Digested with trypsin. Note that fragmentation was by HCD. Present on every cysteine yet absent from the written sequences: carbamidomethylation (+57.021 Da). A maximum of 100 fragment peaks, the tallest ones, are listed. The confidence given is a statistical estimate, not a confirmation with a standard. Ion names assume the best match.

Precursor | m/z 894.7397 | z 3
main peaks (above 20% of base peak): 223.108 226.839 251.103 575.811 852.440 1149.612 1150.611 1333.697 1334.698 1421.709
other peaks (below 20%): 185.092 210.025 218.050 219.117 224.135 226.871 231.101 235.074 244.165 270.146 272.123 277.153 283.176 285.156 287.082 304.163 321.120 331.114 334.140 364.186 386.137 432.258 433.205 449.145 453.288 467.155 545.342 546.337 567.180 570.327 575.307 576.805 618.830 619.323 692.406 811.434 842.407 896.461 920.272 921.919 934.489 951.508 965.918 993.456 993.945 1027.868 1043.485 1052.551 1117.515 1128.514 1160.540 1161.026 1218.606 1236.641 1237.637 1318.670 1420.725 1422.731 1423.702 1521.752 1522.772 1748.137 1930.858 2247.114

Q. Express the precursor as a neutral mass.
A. Multiplying (m/z − 1.00728) by 3 gives a neutral mass of 2681.197 Da.

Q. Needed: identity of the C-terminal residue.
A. Arginine (R).

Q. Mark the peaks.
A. 304.16 (y2), 432.26 (y3), 545.34 (y4), 692.41 (y5), 852.44 (y6), 951.51 (y7), 1052.55 (y8), 1149.61 (y9), 575.31 (y9++), 1236.64 (y10), 618.83 (y10++), 1333.70 (y11), 1420.73 (y12), 1521.75 (y13), 993.46 (y17++), 251.10 (b2), 364.19 (b3), 934.49 (y7-NH3), 433.21 (b4-H2O), 223.11 (a2), 185.09 (internal SP), 235.07 (internal SM(+15.99)), 272.12 (internal SPS), 277.15 (internal YL), 334.14 (internal SM(+15.99)V), 1150.61 (y9 13C), 1237.64 (y10 13C), 1334.70 (y11 13C)

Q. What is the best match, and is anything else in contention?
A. SYLSM(+15.99)VGSCCTSPSPTVCFLKER
Confidence: confident
Competing matches: none in contention

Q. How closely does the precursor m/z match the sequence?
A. m/z calculated: 894.7392. Resulting error: +0.6 ppm.

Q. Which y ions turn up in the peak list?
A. y2, y3, y4, y5, y6, y7, y8, y9, y10, y11, y12, y13 and y17.